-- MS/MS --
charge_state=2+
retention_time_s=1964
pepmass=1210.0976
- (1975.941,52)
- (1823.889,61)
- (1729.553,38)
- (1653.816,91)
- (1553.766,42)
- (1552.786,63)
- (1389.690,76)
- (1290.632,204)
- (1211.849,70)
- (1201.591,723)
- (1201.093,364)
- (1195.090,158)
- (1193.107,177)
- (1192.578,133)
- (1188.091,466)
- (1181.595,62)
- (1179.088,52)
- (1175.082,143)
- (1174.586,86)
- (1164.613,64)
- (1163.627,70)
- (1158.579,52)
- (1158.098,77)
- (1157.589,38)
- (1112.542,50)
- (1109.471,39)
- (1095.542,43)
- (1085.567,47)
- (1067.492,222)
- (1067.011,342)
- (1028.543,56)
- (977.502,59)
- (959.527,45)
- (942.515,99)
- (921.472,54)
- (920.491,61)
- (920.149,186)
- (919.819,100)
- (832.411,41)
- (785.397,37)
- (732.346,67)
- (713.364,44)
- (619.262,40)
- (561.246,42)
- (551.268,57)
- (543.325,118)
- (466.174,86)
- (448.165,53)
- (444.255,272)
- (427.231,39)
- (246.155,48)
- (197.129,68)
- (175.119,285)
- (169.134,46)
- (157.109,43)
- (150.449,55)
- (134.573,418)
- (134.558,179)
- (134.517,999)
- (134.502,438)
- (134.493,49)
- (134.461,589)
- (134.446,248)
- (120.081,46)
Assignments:
m/z 1201.591: parent-17^2
m/z 1201.093: parent-18^2
m/z 175.119: y1
m/z 444.255: y4
m/z 1290.632: y11-17
m/z 543.325: y5
m/z 942.515: y8-17
m/z 1653.816: y14-17
m/z 466.174: b4
m/z 1389.690: y12-17
m/z 1823.889: y16-17
m/z 977.502: y17^2
m/z 448.165: b4-18
m/z 1975.941: b17
m/z 1112.542: b10
m/z 246.155: y2
m/z 120.081: immonium F
m/z 157.109: y1-18
m/z 561.246: b5-18
m/z 427.231: y4-17
m/z 785.397: y13^2
What it could be: {"FCNTLGLTYVSC[+71.0371]SPYRVPTAR": 0.40}
Observed mass: 2418.181 Da

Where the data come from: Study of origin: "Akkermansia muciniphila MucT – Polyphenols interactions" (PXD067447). Biological source: Akkermansia muciniphila ATCC BAA-835. Cell pellets lysed by sonication in Tris buffer, proteins reduced, alkylated and trypsin digested; peptides analysed by nanoLC-MS/MS on an nLC1000 with an Orbitrap Exploris 480. Experimental condition: strain: MucT (ATCC BAA-835); material: cells; medium: basal medium; treatment: vehicle control; time: 21 h. Enzymatic digestion was performed using trypsin. Instrument = Orbitrap Exploris 480; fragmentation = HCD.